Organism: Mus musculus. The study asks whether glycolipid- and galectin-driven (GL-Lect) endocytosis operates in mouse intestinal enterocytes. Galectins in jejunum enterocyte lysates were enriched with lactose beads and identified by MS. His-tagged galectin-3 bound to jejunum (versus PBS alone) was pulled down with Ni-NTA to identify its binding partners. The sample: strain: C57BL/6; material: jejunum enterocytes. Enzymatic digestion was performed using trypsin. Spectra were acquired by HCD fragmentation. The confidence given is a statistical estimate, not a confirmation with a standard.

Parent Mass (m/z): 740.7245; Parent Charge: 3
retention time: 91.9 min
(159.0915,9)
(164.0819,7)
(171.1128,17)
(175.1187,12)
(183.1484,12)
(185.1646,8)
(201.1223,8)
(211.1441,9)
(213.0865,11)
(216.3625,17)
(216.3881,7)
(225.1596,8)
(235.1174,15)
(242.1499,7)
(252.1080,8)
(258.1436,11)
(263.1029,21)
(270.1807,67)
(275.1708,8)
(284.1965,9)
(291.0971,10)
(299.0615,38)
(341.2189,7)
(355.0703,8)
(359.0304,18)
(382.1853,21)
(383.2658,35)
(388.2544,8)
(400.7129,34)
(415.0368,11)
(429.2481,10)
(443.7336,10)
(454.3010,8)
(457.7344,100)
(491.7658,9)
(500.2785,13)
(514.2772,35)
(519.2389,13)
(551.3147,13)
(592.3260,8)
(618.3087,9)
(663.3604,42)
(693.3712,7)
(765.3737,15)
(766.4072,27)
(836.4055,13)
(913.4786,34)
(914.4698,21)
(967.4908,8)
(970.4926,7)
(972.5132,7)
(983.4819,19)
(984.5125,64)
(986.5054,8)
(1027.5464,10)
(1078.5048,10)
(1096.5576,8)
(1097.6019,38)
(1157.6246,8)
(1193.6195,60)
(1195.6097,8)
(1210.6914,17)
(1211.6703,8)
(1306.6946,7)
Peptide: [Delta:H(2)C(2)]-HAFPLAHNLPLFAFVNEEK, likely
Peak labels: 164.0819 b1, 183.1484 int(PL-CO), 211.1441 int(PL), 235.1174 b2, 252.1080 int(HN), 258.1436 y2-H2O, 382.1853 b3, 400.7129 b7^2+, 429.2481 int(AFPL), 457.7344 b8^2+, 514.2772 b9^2+, 519.2389 y4, 592.3260 b5, 618.3087 y5, 663.3604 b6, 765.3737 y6, 836.4055 y7, 914.4698 b8, 983.4819 y8, 984.5125 y17-H2O^2+, 1027.5464 b9, 1096.5576 y9, 1193.6195 y10, 1306.6946 y11